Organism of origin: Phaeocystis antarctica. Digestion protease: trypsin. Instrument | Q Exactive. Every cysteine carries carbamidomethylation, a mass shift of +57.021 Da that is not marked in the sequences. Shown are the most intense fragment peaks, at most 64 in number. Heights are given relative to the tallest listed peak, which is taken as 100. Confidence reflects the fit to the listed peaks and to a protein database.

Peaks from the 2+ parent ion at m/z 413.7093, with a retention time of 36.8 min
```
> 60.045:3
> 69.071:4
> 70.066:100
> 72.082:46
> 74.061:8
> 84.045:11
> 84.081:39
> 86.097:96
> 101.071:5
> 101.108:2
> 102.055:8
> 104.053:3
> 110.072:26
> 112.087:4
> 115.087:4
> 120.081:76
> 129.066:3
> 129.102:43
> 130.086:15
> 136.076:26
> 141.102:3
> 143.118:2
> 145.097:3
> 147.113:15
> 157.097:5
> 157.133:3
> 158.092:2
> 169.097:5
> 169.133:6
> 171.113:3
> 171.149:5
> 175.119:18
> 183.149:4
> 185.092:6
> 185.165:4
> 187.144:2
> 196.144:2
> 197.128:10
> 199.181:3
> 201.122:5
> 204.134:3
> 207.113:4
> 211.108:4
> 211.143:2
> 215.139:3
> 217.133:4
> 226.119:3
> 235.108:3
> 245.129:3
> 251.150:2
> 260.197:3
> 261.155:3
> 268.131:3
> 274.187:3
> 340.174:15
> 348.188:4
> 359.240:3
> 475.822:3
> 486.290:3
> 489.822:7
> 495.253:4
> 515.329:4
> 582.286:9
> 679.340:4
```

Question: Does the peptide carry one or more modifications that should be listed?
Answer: No, nothing to report.

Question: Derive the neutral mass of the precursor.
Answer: Multiplying (m/z − 1.00728) by 2 gives a neutral mass of 825.404 Da.

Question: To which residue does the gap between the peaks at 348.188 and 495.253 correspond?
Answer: The peaks are 147.065 apart, matching phenylalanine (F) with residue mass 147.068.

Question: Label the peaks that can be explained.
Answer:
| m/z | ion |
|---|---|
| 147.113 | y1 |
| 261.155 | y2 |
| 348.188 | y3 |
| 495.253 | y4 |
| 582.286 | y5 |
| 679.340 | y6 |
| 340.174 | y6++ |
| 245.129 | b2 |
| 129.102 | y1-H2O |
| 130.086 | y1-NH3 |
| 217.133 | a2 |
| 60.045 | Imm-S |
| 70.066 | Imm-P |
| 84.081 | Imm-K-NH3 |
| 101.108 | Imm-K |
| 120.081 | Imm-F |

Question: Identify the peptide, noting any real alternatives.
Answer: FPSFSNK (confidence 99%)

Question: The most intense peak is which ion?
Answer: The signal at m/z 70.066 is annotated Imm-P: the immonium ion of proline.